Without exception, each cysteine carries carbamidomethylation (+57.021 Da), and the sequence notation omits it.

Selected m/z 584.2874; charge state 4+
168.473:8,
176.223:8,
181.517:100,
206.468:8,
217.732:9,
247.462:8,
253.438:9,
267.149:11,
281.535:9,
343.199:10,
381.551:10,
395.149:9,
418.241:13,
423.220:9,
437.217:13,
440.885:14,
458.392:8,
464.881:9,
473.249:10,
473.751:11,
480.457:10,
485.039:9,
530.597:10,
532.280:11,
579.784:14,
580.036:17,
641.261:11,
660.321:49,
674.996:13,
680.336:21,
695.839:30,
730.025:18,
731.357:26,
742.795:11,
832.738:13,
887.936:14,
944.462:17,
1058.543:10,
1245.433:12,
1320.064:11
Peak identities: 418.241 y4 | 680.336 y6 | 473.249 y8^2+ | 660.321 y12^2+ | 695.839 y13^2+ | 731.357 y14^2+ | 887.936 y17^2+ | 437.217 b7^2+ | 944.462 b8 | 267.149 a2 | 579.784 precursor-18^4+ | 473.751 y8^2+ 13C | 580.036 precursor-18^4+ 13C
Suggested sequence: FFQHLEAAASATDHKFDTAAR, probable
Molecular formula: C104H152N30O32
Monoisotopic mass: 2333.1189 Da
Precursor mass error: +0.7 ppm
Protein: EF-hand domain-containing protein (CHLRE_17g727900v5, A0A2K3CQR3)
Residues: 651-671
Taxon: Chlamydomonas reinhardtii
Neutral mass: 2333.120 Da

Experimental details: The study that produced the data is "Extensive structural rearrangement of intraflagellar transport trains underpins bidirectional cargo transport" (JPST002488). The biological source of the sample is Chlamydomonas reinhardtii. The sample: strain: CC-4422 (dhc1b-3, mt+); genotype: dhc1b-3 temperature-sensitive dynein-2 heavy chain mutant; material: cilia; treatment: 34 °C for 10 hours, in situ DSSO cross-linking; medium: Tris-acetate-phosphate (TAP); extract: DSSO cross-linked peptides, size exclusion chromatography fraction; fraction: SEC C4. Digestion: trypsin. The instrument was Orbitrap Eclipse.